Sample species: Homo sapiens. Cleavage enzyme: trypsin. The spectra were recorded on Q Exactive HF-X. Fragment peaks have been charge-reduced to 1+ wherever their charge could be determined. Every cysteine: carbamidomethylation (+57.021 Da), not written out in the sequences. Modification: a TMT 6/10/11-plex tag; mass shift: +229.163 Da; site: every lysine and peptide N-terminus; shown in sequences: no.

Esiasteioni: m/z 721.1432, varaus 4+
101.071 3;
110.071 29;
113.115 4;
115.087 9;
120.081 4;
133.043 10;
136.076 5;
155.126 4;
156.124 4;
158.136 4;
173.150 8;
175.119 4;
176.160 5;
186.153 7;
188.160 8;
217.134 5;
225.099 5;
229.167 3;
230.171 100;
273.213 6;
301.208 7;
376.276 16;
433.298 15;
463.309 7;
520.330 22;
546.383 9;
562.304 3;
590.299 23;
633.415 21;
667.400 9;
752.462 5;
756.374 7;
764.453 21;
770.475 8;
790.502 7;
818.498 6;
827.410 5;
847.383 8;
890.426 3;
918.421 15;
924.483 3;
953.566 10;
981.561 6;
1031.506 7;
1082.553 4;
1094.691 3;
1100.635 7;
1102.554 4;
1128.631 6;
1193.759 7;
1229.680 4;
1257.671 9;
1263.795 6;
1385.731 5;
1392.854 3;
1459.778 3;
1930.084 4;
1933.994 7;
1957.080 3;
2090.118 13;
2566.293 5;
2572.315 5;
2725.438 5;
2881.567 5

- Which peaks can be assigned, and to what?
  230.171: tag ion
520.330: y3
764.453: y5
376.276: y1
953.566: a4
133.043: immonium C(cam)
667.400: y4
1257.671: b6
790.502: a3
1100.635: a5
301.208: b1
463.309: y2
981.561: b4
818.498: b3
273.213: a1
1128.631: b5
1385.731: b7
2881.567: parent
136.076: immonium Y
120.081: immonium F
1229.680: a6
1082.553: y8
924.483: y6
101.071: immonium Q

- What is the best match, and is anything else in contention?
  ACKYFEQGKGTCPFGSK
Estimated confidence: very high

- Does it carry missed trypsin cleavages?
  Total missed: 2 (after K3 and K9).

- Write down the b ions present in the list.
  b1, b3, b4, b5, b6 and b7.

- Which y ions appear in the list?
  y1, y2, y3, y4, y5, y6 and y8.

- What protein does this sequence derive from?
  E3 ubiquitin-protein ligase makorin-2 (MKRN2, Q9H000), residues 326 to 342.